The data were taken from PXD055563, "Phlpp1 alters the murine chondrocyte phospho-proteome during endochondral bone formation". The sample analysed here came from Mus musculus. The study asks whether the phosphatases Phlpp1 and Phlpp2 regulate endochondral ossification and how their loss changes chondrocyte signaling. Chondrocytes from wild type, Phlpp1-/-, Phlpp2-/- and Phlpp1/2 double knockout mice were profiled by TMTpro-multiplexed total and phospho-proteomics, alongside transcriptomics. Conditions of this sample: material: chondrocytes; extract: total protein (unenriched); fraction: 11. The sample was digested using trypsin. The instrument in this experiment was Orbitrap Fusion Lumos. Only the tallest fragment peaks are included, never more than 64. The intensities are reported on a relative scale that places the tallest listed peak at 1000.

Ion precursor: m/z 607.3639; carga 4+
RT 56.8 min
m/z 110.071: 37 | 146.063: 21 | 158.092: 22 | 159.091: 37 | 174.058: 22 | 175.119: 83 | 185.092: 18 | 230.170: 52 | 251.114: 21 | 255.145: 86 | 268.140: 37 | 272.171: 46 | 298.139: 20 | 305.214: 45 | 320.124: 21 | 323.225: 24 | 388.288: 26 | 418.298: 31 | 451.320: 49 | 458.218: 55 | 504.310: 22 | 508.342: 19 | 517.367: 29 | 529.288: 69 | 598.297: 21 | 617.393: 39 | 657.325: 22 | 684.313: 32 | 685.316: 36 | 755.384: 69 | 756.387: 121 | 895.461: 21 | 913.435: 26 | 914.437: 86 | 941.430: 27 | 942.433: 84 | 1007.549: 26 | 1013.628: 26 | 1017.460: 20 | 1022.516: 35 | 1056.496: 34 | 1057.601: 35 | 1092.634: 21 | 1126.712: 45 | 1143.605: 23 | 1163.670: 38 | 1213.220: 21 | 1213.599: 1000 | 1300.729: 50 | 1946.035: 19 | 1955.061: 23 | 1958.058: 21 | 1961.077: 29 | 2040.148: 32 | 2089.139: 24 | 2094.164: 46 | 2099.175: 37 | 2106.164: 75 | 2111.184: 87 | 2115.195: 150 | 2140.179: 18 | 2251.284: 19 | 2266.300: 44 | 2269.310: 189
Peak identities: y1 175.119, y6 1092.634, y7 1163.670, y8 1300.729, b3 1013.628, b4 1126.712, y1-NH3 158.092, imm H 110.071, tag ion 305.214
Top hit: (+304.21)-K(+304.21)EFLHAQEEVK(+304.21)R, strong, 90%
Monoisotopic mass: 2425.4263 Da
Precursor mass error: +0.1 ppm
Explained intensity: 10%
Backbone bonds with an ion: 5 of 11
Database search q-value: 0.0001
From protein: 26S proteasome regulatory subunit 6B (Psmc4, P54775)
Organism: Mus musculus
Order not fixed by the main ion series: K1-F3, Q7-K11